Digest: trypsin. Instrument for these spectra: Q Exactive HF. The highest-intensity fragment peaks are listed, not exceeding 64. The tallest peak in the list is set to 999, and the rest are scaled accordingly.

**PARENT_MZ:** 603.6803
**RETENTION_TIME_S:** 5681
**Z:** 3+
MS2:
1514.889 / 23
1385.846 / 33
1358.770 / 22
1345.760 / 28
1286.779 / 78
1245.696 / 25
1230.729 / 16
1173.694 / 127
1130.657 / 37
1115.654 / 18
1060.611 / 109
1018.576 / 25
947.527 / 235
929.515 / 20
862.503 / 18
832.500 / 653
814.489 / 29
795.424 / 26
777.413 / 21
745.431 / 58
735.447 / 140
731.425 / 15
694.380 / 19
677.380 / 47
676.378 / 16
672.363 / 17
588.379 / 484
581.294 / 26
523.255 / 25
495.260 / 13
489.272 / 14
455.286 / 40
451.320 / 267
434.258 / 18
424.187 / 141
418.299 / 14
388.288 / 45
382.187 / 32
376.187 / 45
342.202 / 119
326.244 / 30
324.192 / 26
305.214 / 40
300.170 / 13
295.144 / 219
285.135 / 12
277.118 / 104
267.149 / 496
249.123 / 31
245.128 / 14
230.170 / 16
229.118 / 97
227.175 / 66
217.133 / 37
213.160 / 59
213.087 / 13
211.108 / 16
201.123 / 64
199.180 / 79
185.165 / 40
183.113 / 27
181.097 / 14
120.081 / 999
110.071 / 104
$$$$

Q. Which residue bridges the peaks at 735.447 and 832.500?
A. The residue matching the gap of 97.053 is proline (P), residue mass 97.053.

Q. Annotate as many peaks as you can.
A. 110.07 (H immonium) | 120.08 (F immonium) | 185.17 (int. VI-CO) | 199.18 (int. IL-CO) | 201.12 (int. EV-CO) | 211.11 (int. EV-H2O) | 213.09 (int. DP) | 213.16 (int. VI) | 217.13 (int. PF-CO) | 227.18 (int. IL) | 229.12 (int. EV) | 245.13 (int. PF) | 249.12 (int. FE-CO) | 267.15 (a2) | 277.12 (int. FE) | 285.14 (int. FH) | 295.14 (b2) | 305.21 (cleaved tag) | 324.19 (int. EVI-H2O) | 326.24 (int. VIL) | 342.20 (int. EVI) | 376.19 (int. FEV) | 382.19 (int. PFH) | 424.19 (b3) | 451.32 (y1) | 455.29 (int. EVIL) | 489.27 (int. FEVI) | 495.26 (a4) | 523.26 (b4) | 588.38 (y2) | 735.45 (y3) | 814.49 (y4-H2O) | 832.50 (y4) | 862.50 (b7) | 929.52 (y5-H2O) | 947.53 (y5) | 1060.61 (y6) | 1173.69 (y7) | 1286.78 (y8) | 1385.85 (y9) | 1514.89 (y10)

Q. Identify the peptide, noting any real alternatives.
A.
- FFEVILIDPFHK[TMTpro]: secure

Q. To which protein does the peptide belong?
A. Large ribosomal subunit protein eL15 (Rpl15, P61314), residues 129 to 140 (not unique: other genes encoding it, 2).

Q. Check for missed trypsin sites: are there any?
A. No site was missed.

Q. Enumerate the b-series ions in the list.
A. b2, b3, b4 and b7.

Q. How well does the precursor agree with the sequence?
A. Calc. m/z 603.6805, error -0.4 ppm.